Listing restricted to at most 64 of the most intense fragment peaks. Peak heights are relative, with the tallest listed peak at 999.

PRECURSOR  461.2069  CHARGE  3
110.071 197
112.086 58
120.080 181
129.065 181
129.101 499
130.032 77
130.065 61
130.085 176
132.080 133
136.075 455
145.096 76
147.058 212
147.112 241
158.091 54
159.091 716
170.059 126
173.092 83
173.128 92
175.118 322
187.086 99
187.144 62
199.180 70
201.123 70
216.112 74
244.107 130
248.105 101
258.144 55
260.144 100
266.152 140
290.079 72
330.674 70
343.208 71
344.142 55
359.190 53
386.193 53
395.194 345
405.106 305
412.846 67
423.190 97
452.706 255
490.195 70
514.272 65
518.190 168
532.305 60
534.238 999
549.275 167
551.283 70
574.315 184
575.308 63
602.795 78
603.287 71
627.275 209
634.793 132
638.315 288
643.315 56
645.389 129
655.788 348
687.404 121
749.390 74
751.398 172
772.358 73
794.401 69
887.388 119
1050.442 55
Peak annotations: 175.118 -> y1, 266.152 -> y4(2+), 330.674 -> y5(2+), 395.194 -> y6(2+), 452.706 -> y7(2+), 534.238 -> y8(2+), 627.275 -> y9(2+), 655.788 -> y10(2+), 129.065 -> b2, 158.091 -> y1-17, 514.272 -> y4-17, 643.315 -> y5-17, 772.358 -> y6-17, 386.193 -> y6-18(2+), 887.388 -> y7-17, 1050.442 -> y8-17, 216.112 -> int(GW-28), 244.107 -> int(GW), 112.086 -> R-17 immonium, 136.075 -> Y immonium, 159.091 -> W immonium
Best match: AGWYDEEARER
ID confidence: confident, 99%
Mass error: -5.0 ppm
Matched intensity: 47%
Protein: E3 ubiquitin-protein ligase TRIM56 (TRIM56, Q9BRZ2)
Residues: 154-164
Organism: Homo sapiens
Neutral mass: 1380.599 Da
Order not fixed by the main ion series: A8-E10

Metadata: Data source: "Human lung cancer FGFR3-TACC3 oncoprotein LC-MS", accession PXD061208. The sample under study is from Homo sapiens. The sample: strain: A549; material: cell lysate immunoprecipitate; extract: anti-FLAG immunoprecipitation. Digestion of the proteins employed trypsin. Which instrument and fragmentation? Orbitrap Exploris 480 and HCD.